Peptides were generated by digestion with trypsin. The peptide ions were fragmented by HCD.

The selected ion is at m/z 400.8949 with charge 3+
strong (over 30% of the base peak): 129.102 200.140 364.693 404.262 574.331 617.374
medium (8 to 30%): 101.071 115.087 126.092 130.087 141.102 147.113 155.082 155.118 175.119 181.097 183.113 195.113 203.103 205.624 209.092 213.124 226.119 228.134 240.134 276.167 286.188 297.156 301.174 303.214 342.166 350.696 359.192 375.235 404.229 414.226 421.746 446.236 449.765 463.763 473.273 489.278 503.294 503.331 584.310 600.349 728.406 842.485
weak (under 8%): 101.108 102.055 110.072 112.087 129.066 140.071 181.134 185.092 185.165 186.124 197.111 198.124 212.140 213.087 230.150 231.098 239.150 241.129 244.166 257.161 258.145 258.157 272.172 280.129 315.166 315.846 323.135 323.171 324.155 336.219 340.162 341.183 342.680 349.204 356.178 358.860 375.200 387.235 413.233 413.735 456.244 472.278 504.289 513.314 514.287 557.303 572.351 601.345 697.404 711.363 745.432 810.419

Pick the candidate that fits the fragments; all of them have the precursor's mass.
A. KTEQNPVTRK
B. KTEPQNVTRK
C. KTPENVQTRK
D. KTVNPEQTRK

B, which is KTEPQNVTRK. Series b and y, matched ions: 8 for A, 12 for B, 6 for C and 4 for D.

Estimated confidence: 0.99
Peaks accounted for:
imm(Q): 101.07
a1: 101.11
imm(E): 102.06
imm(R-NH3): 112.09
y1-H2O: 129.10
y1-NH3: 130.09
y1: 147.11
b2-H2O: 212.14
b2-NH3: 213.12
b2: 230.15
y2-NH3: 286.19
int(NVT-H2O): 297.16
y2: 303.21
int(NVT): 315.17
int(PQN): 340.16
b3-H2O: 341.18
b3-NH3: 342.17
b3: 359.19
y3-NH3: 387.24
y3: 404.26
y7-NH3++: 413.23
y7++: 421.75
b4: 456.24
y4: 503.33
b5: 584.31
y5-NH3: 600.35
y5: 617.37
y6-NH3: 728.41
y6: 745.43
y7: 842.49